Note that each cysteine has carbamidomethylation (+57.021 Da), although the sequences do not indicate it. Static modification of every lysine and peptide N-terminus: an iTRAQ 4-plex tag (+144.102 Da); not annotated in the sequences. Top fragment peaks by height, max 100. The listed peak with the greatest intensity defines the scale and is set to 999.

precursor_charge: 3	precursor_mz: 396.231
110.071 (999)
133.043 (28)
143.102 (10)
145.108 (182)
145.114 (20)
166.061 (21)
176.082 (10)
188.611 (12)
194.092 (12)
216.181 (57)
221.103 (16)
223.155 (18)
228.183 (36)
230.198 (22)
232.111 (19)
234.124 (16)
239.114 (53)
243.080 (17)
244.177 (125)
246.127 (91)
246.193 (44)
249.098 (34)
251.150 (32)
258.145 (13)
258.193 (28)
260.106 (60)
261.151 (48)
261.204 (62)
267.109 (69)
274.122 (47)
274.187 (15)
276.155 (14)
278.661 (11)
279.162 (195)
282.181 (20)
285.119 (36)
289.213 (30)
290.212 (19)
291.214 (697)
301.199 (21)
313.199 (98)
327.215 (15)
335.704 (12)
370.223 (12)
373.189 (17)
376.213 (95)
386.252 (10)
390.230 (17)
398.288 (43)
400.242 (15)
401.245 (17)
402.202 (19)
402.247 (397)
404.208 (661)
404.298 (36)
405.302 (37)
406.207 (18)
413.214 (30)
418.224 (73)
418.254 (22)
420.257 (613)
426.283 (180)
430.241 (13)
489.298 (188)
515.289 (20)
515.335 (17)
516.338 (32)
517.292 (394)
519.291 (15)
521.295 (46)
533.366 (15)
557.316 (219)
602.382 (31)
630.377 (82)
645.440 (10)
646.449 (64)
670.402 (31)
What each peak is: 291.214: y1, 420.257: y2, 557.316: y3, 279.162: y3++, 670.402: y4, 335.704: y4++, 244.177: b1, 404.208: b2, 517.292: b3, 630.377: b4, 274.187: y1-NH3, 402.247: y2-H2O, 216.181: a1, 376.213: a2, 489.298: a3, 602.382: a4, 390.230: precursor-H2O+++, 223.155: int(LH-CO), 239.114: int(HE-CO), 246.127: int(CL-CO), 249.098: int(HE-H2O), 251.150: int(LH), 267.109: int(HE), 274.122: int(CL), 110.071: immonium H, 133.043: immonium C(cam), 145.108: cleaved tag
Proposed sequence: VCLLHEK, 0.85
Modifications: only the fixed ones | Formula: C47[13C]6H91N13[15N]2O13S | Bonds covered: 6 of 6 | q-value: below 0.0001 | Observed mass: 1185.671 Da | Residues whose order the peaks leave open: none

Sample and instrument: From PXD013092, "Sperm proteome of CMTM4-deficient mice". The sample analysed here came from Mus musculus. Pooled sperm proteins reduced with DTT, alkylated with iodoacetamide, trypsin digested overnight, iTRAQ labelled; analysed on a Q Exactive. Sample conditions: material: sperm; itraq mix: Cmtm4 knockout and wild type. Enzyme: trypsin. Which instrument? Q Exactive.